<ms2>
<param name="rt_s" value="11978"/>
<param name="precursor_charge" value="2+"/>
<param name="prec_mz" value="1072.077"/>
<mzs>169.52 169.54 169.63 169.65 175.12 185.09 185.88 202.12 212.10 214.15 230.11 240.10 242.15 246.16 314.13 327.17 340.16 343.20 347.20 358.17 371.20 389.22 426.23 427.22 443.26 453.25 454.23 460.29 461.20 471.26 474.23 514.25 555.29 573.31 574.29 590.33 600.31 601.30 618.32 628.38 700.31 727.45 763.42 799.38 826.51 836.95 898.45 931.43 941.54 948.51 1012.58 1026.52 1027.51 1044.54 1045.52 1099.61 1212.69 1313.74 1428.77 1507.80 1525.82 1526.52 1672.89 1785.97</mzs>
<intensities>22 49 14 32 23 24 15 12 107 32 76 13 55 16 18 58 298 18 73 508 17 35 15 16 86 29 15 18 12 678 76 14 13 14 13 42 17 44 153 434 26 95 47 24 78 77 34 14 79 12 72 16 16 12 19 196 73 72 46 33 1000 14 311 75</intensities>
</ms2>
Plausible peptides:
* [Carbamidomethyl]-ATQIFPDTLSADVVPALTAR | low, 60%
Measured neutral mass: 2142.139 Da
Marked peaks: y15 (1525.82) | b4 (471.26) | b3 (358.17) | y6 (628.38) | y16 (1672.89) | b3-18 (340.16) | y11 (1099.61) | b5 (618.32) | b2-18 (212.10) | y7 (727.45) | y4-17 (443.26) | y9 (941.54) | y8 (826.51) | y16^2+ (836.95) | b2 (230.11) | y17 (1785.97) | y3 (347.20) | y12 (1212.69) | y10 (1012.58) | y13 (1313.74) | int(QI) (242.15) | y15^2+ (763.42) | y14 (1428.77) | b5-17 (601.30) | a5 (590.33) | int(QIF) (389.22) | y15-18 (1507.80) | int(QI-28) (214.15) | b4-18 (453.25) | y1 (175.12) | int(PDT) (314.13) | y4 (460.29) | int(TQI) (343.20) | b5-18 (600.31) | y2 (246.16) | b9-17 (1027.51) | b9-18 (1026.52) | int(PDTL) (427.22) | b4-17 (454.23) | int(PDTLS) (514.25) | y18-18^2+ (948.51) | b9 (1044.54) | a2 (202.12) | int(FPDT) (461.20)

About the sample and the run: For digestion, trypsin was used. Fragmentation by HCD; spectra measured on Q Exactive.